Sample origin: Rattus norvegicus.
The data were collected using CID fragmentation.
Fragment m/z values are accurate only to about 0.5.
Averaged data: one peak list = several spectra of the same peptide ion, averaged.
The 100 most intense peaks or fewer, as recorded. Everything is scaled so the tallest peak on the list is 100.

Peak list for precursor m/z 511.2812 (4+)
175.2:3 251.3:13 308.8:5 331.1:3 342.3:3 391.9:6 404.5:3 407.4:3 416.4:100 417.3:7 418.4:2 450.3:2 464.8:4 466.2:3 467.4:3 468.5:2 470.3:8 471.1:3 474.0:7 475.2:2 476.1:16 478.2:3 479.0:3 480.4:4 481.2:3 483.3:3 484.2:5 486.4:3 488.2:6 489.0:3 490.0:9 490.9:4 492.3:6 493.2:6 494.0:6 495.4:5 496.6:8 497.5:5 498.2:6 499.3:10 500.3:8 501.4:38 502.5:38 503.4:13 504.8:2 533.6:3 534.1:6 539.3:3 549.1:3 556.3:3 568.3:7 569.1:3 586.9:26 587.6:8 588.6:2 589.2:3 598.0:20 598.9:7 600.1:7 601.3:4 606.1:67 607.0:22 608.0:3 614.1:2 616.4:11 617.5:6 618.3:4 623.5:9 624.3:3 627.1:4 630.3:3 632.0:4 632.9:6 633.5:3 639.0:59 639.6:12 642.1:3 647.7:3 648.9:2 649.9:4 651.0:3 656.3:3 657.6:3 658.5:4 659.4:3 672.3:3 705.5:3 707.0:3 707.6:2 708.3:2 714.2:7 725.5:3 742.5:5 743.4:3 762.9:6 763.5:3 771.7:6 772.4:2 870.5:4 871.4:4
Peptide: KVLSQWKPEDSKDPTKR
Estimated confidence: 0.99
Mods: none; Chemical formula: C90H148N26O28; Calculated mass: 2041.0956 Da; Share of listed intensity explained: 44%; Organism: Rattus norvegicus; Order not fixed by the main ion series: V2-Q5, P8-D10, S11-K12, P14-K16
Explained peaks: 175.2 (y1); 501.4 (y4); 251.3 (y4^2+); 616.4 (y5); 416.4 (y7^2+); 586.9 (y10^2+); 496.6 (y12^3+); 639.0 (y16^3+); 556.3 (b5); 742.5 (b6); 623.5 (b16^3+); 606.1 (b10^2+ or y15^3+); 617.5 (y5 isotope); 743.4 (b6 isotope)